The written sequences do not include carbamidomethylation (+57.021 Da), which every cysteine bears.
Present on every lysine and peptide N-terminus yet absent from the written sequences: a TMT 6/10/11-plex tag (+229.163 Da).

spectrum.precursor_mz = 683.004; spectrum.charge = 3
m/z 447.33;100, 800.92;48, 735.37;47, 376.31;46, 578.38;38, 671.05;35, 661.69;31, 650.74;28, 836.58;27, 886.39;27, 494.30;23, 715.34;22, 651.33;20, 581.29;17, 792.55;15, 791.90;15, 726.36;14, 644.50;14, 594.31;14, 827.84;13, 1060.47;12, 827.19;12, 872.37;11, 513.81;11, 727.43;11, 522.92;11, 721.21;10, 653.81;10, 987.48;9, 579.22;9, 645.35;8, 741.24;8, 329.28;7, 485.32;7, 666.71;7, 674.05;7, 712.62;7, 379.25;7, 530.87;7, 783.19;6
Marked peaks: 376.31 [y1 +K]; 447.33 [y2 +A]; 578.38 [y3 +M]; 1060.47 [y7]; 530.87 [y7++]; 581.29 [y8++ +T]; 666.71 [y10++ +GN]; 329.28 [b1 +V]; 644.50 [b5]; 715.34 [b6 +A]; 886.39 [b8 +GN]; 987.48 [b9 +T]; 494.30 [b9++]; 522.92 [b10++ +G]; 653.81 [b12++ +M[Oxidation]D]; 735.37 [b13++ +Y]; 800.92 [b14++ +M]; 836.58 [b15++ +A]; 485.32 [b9-H2O++]; 513.81 [b10-H2O++]; 726.36 [b13-H2O++]; 791.90 [b14-H2O++]; 579.22 [y3 iso1]; 645.35 [b5 iso1]
Top hit: VSGGNAGNTGM[Oxidation]DYMAK, 0.85 or VSGGNAGNTGMDYM[Oxidation]AK, 0.15
Positional isomers that this scan does not fully resolve.
Chemical formula: C79[13C]8H141N21[15N]2O29S2
Explained intensity: 70%
From protein: Phycobilisome rod-core linker polypeptide cpcG (L-RC 28.5) (cpcG, B1X560)
Protein positions: 230-245
Neutral mass: 2045.990 Da

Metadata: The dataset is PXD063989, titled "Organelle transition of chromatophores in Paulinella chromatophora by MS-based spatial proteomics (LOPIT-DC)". The biological material was derived from Paulinella chromatophora. Sample details: material: cells; channels: 10 differential centrifugation fractions plus whole cell lysate. The peptides come from proteins digested with trypsin. The spectra come from Orbitrap Fusion Lumos, and fragmentation was by CID. Fragment m/z values are accurate only to about 0.5.